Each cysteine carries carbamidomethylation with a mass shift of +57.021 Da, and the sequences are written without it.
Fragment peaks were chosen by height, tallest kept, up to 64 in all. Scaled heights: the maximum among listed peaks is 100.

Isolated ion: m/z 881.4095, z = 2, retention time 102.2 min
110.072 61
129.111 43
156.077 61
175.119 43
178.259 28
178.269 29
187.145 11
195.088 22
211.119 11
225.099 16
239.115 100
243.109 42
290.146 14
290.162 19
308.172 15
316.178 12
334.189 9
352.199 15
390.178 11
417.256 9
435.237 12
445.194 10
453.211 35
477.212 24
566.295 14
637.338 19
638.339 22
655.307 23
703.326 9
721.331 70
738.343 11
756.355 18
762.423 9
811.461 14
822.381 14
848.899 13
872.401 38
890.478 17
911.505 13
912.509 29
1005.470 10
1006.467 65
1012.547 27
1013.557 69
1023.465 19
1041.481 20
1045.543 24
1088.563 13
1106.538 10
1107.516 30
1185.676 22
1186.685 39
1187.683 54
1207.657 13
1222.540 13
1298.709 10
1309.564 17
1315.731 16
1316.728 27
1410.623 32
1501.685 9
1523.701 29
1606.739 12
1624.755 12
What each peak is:
- 110.07: immonium H
- 156.08: y(1)+
- 211.12: a(2)+
- 225.10: y(2)-H2O+
- 239.12: b(2)+
- 243.11: y(2)+
- 334.19: b(3)-H2O+
- 352.20: b(3)+
- 390.18: y(3)+
- 435.24: b(4)-H2O+
- 477.21: y(4)+
- 655.31: b(6)+
- 703.33: y(6)-H2O+
- 721.33: y(6)+
- 738.34: b(7)-H2O+
- 756.36: b(7)+
- 822.38: y(7)+
- 872.40: precursor-H2O++
- 1006.47: y(9)+
- 1041.48: b(10)+
- 1107.52: y(10)+
- 1222.54: y(11)+
- 1309.56: y(12)+
- 1410.62: y(13)+
- 1523.70: y(14)+
- 1606.74: b(15)+
- 1624.76: y(15)+
Peptide call: HTITSDTPSTPFSFSH
Confidence in the match: near certain, 99%
Next best: none in contention
Modifications: none | Calculated mass: 1760.8006 Da | Precursor error: +2.2 ppm | Protein's organism: Rhizobium etli | Observed mass: 1760.804 Da | Order not shown by the fragments: P8-S9, P11-F12

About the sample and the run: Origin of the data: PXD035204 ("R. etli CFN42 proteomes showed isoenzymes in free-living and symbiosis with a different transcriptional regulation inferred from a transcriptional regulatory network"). This one is from Rhizobium etli CFN 42. Sample conditions: strain: CFN42; material: free-living cells; setting: free-living culture; time: 6 h growth; medium: minimal medium with ammonium chloride and succinate. Digestion of the proteins employed trypsin. Run on LTQ, fragmented with HCD.